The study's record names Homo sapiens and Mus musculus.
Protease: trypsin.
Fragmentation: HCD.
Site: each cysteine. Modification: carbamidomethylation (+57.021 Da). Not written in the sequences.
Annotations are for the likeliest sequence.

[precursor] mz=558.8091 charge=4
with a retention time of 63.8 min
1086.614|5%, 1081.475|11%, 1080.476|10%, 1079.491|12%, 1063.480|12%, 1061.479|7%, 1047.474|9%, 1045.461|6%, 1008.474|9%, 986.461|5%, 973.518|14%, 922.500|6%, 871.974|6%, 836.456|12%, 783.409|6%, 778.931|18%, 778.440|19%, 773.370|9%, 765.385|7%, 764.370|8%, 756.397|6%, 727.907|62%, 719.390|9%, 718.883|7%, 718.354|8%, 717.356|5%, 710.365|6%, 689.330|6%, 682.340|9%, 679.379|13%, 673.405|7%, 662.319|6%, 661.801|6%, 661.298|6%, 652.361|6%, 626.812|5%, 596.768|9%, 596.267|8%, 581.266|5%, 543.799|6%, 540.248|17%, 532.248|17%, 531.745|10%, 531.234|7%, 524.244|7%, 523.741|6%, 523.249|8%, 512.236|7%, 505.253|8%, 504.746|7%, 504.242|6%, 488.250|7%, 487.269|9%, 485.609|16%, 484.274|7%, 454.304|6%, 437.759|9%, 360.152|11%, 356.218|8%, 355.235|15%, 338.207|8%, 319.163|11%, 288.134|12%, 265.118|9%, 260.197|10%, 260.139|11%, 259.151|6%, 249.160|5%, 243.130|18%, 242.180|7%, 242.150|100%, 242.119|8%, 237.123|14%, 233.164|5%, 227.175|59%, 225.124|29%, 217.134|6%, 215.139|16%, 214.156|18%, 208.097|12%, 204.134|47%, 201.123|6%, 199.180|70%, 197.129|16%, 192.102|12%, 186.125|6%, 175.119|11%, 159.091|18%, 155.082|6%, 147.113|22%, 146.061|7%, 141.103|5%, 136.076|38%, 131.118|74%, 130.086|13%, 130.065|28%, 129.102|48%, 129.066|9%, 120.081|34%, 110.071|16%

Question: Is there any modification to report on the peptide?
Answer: No, none to report.

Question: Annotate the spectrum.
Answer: [(147.113, "y1"), (260.197, "y2"), (673.405, "y6"), (836.456, "y7"), (973.518, "y8"), (487.269, "y8^2"), (1086.614, "y9"), (543.799, "y9^2"), (679.379, "y12^2"), (727.907, "y13^2"), (485.609, "y13^3"), (778.440, "y14^2"), (227.175, "b2"), (922.500, "b16^2"), (129.102, "y1-H2O"), (130.086, "y1-NH3"), (719.390, "y13-NH3^2"), (199.180, "a2"), (110.071, "imm. H"), (136.076, "imm. Y"), (159.091, "imm. W")]

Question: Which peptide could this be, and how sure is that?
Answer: ILYTWTPGTLLHYGRAELK (high)